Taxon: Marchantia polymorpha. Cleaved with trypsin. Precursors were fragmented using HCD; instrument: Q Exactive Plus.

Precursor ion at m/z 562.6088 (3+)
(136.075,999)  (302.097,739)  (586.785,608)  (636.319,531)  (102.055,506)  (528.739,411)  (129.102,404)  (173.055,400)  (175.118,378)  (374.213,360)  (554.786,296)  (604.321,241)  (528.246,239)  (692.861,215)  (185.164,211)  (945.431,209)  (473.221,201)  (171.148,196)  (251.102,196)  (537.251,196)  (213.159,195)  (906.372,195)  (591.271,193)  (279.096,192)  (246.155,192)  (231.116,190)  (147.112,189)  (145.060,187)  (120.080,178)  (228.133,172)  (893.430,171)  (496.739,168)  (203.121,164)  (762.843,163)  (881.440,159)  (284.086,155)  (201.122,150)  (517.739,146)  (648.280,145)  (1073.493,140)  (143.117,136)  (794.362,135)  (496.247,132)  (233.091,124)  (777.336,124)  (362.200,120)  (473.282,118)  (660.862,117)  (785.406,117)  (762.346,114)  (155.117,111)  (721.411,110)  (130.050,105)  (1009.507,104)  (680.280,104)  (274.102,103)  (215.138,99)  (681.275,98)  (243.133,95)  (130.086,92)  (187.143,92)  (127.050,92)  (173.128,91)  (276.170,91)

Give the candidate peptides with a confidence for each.
1. DGEIVVQC[Carbamidomethyl]HNM[Oxidation]VLR 0.99

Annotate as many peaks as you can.
302.097 [b3+]; 586.785 [y9++]; 636.319 [y10++]; 102.055 [imm E]; 528.739 [y8-NH3++]; 173.055 [b2+]; 175.118 [y1+]; 554.786 [y9-CH4SO++]; 604.321 [y10-CH4SO++]; 692.861 [y11++]; 945.431 [y7+]; 473.221 [y7++]; 537.251 [y8++]; 145.060 [a2+]; 881.440 [y7-CH4SO+]; 284.086 [b3-H2O+]; 1073.493 [y8+]; 660.862 [y11-CH4SO++]; 785.406 [y6+]; 721.411 [y6-CH4SO+]; 274.102 [a3+]

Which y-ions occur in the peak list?
y1, y6, y7, y8, y9, y10 and y11.

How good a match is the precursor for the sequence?
Using the theoretical m/z of 562.6081, one obtains an error of +1.2 ppm.